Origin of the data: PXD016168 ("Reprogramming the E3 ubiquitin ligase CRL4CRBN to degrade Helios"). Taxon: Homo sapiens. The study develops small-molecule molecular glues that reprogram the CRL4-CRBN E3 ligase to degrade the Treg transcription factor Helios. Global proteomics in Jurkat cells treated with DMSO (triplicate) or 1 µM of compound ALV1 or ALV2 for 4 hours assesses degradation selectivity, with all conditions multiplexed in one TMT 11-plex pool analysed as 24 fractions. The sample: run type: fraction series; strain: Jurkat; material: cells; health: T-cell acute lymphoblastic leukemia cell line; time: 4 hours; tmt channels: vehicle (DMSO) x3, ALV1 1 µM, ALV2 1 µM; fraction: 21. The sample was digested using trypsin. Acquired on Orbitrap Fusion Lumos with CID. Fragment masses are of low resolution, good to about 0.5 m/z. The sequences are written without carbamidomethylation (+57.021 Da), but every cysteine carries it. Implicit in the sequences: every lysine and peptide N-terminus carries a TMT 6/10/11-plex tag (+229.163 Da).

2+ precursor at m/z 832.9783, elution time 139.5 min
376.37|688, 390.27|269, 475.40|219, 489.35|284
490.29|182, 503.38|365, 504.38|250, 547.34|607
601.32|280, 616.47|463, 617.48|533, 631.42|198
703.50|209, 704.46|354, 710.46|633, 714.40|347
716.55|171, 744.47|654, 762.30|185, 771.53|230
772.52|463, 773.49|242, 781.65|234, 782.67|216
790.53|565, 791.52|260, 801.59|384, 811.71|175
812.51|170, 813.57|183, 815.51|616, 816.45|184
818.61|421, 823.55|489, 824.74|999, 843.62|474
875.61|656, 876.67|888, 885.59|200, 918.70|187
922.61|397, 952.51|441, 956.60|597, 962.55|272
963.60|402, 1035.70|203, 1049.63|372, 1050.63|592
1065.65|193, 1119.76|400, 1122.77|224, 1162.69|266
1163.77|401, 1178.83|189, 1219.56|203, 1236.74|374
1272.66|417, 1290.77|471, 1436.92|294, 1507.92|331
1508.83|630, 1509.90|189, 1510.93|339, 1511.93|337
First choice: CLLSSPGTMLK [secure]
Modifications: only the fixed ones; Formula: C67[13C]8H131N15[15N]2O20S2; Explained intensity: 24%; From protein: Probable ATP-dependent RNA helicase DHX37 (DHX37, Q8IY37); Location: 1083-1093; Protein's organism: Homo sapiens; Order taken from the database: P6-M9
What each peak is: y1+ +K 376.37, y2+ +L 489.35, y6+ 875.61, y7+ +S 962.55, y8+ +S 1049.63, y9+ +L 1162.69, b1+ +C 390.27, b2+ +L 503.38, b3+ +L 616.47, b4+ +S 703.50, b5+ +S 790.53, b5-H2O+ 772.52, a2+ 475.40, b5-H2O+ 13C 773.49, b5+ 13C 791.52